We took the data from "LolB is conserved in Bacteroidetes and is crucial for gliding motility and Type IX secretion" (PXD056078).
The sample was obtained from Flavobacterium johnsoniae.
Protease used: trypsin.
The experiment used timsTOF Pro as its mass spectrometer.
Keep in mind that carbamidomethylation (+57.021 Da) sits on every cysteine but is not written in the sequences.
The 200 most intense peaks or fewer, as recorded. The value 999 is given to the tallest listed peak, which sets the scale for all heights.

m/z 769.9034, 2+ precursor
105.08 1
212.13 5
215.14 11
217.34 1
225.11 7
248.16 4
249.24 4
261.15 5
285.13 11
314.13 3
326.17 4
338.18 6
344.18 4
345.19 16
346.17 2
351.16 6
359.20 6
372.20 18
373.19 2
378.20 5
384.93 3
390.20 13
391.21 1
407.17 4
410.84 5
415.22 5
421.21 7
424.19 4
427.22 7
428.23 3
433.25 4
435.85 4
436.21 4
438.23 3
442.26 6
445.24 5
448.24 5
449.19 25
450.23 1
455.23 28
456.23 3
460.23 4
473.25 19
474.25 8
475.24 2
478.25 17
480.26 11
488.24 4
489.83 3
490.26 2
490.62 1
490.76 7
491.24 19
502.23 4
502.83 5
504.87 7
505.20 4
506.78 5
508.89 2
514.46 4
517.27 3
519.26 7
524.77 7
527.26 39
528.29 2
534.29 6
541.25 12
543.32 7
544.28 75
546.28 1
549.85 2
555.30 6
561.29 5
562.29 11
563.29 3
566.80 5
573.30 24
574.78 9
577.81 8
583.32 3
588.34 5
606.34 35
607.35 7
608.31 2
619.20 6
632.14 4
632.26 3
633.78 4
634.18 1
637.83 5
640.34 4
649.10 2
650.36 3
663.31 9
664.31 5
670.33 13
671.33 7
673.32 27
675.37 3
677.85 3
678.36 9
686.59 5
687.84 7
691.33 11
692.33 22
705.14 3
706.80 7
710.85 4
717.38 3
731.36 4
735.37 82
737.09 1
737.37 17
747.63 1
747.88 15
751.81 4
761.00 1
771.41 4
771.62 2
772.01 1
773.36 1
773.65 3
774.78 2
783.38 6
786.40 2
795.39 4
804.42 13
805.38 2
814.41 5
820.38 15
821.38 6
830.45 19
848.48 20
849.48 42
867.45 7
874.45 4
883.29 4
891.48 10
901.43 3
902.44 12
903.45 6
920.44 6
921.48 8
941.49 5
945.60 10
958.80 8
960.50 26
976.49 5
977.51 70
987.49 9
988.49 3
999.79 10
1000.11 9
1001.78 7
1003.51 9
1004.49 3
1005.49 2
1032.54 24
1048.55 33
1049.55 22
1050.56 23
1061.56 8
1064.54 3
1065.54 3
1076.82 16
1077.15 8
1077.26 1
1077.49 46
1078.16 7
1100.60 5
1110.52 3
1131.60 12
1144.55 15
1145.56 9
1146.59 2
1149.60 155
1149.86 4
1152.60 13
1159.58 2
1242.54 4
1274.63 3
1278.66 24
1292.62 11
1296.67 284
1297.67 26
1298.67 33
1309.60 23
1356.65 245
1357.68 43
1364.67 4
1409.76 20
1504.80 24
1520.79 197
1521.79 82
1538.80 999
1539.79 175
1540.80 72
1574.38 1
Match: EIFTAELEKTETK (prob. 99%)
Chemical formula: C68H111N15O25; Calculated monoisotopic mass: 1537.7876 Da; Precursor mass error: +3.0 ppm; Matched intensity: 58%; Residues the ladder does not order: T10-E11, T12-K13
Peaks accounted for: 1538.80 p+; 1296.67 y11+; 1539.79 p+ isotope; 1149.60 y10+; 544.28 b5-H2O+; 1540.80 p+ 2nd isotope; 977.51 y8+; 606.34 y5+; 1048.55 y9+; 1298.67 y11+ 2nd isotope; 673.32 b6-H2O+; 1297.67 y11+ isotope; 960.50 y8-NH3+; 1278.66 y11-H2O+; 1050.56 y9+ 2nd isotope; 1049.55 y9+ isotope; 1409.76 y12+; 848.48 y7+; 830.45 y7-H2O+; 491.24 b4+; 372.20 b3-H2O+; 478.25 y4+; 804.42 b7+; 390.20 b3+; 1131.60 y10-H2O+; 215.14 a2+; 480.26 y8-H2O++; 562.29 b5+; 691.33 b6+; 1061.56 b9+; 607.35 y5+ isotope; 687.84 b12-H2O++; 524.77 y9++; 534.29 a5+; 359.20 y3-H2O+; 588.34 y5-H2O+; 415.22 internal TAEL; 488.24 internal EKTE; 248.16 y2+; 433.25 internal IFTA; 460.23 y4-H2O+; 717.38 y6-H2O+; 1274.63 b11-NH3+; 563.29 b5+ isotope; 786.40 b7-H2O+